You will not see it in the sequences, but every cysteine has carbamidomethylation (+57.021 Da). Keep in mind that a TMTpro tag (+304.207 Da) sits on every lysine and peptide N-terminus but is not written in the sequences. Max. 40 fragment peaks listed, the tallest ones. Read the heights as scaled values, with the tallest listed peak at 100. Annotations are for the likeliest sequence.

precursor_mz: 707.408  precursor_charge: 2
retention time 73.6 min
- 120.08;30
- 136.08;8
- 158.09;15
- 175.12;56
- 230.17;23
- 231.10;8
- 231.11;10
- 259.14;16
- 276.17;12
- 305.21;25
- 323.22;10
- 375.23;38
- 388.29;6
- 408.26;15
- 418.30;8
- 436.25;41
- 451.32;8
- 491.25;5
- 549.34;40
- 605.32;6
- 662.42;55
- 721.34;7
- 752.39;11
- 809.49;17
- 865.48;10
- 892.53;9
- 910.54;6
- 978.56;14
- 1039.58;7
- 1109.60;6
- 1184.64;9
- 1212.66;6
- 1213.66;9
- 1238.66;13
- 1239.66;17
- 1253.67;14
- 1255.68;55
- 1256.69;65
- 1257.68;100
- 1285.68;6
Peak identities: 120.08 imm F, 158.09 y1-NH3, 175.12 y1, 231.10 int TE, 259.14 y2-NH3, 276.17 y2, 305.21 tag ion, 375.23 y3, 408.26 a1, 436.25 b1, 491.25 int LFTE, 549.34 b2, 605.32 y5, 662.42 b3, 752.39 y6, 809.49 b4, 865.48 y7, 892.53 b5-H2O, 910.54 b5, 978.56 y8, 1039.58 b6
Sequence: MLLFTEVTR
Chance of being right: 0.99
Lower-ranked matches: none
Chemical formula: C58[13C]7H109N13[15N]2O17S
Calculated mass: 1412.8022 Da
Intensity explained: 53%
Backbone bonds with an ion: 8 of 8
Taxon: Rattus norvegicus
Observed mass: 1412.801 Da

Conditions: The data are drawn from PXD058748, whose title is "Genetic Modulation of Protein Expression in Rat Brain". Derived from Rattus norvegicus. Sample conditions: material: whole brain. Peptides were generated by digestion with trypsin. Instrument and fragmentation method: Orbitrap Fusion, HCD.